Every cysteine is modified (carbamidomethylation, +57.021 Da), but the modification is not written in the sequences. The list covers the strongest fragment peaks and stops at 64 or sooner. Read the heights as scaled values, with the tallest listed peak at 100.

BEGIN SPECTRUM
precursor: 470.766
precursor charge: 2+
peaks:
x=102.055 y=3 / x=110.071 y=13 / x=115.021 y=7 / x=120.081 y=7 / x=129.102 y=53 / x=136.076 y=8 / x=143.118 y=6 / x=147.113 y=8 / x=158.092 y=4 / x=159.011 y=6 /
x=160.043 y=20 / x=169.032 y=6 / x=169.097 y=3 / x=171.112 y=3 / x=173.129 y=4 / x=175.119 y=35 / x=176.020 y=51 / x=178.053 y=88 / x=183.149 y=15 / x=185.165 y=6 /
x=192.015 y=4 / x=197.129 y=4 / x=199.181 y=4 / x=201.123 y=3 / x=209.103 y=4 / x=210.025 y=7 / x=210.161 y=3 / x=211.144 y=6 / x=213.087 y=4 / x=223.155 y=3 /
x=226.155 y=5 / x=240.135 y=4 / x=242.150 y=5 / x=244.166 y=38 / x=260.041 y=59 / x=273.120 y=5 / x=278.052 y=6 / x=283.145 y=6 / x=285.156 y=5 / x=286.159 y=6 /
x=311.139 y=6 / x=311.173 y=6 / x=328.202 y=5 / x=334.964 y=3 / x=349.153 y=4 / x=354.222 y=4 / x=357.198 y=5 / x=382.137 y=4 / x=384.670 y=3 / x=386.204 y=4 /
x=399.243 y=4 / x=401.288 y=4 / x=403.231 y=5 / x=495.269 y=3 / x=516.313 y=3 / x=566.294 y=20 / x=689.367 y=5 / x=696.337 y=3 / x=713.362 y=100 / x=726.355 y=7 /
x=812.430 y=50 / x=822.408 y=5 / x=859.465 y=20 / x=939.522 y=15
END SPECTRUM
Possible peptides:
1. KVFYIDR: very strong
Elemental formula: C45H69N11O11; Theoretical neutral mass: 939.5178 Da; Share of listed intensity explained: 31%; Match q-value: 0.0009; Neutral mass: 939.517 Da; Order taken from the database: I5-D6
Fragment assignments: y5 = 713.362, y6 = 812.430, y1 = 175.119, y4 = 566.294, immonium Y = 136.076, immonium F = 120.081, b2-NH3 = 211.144, y2-NH3 = 273.120, y3 = 403.231, y3-NH3 = 386.204, y1-NH3 = 158.092, b2-H2O = 210.161, y5-NH3 = 696.337

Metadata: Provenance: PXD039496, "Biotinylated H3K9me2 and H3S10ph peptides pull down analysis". Organism of origin: Mus musculus. Protein digestion was performed with trypsin. For these measurements the instrument was Orbitrap Fusion Lumos. Fragment m/z values are singly charged equivalents where a charge could be assigned, and as recorded otherwise.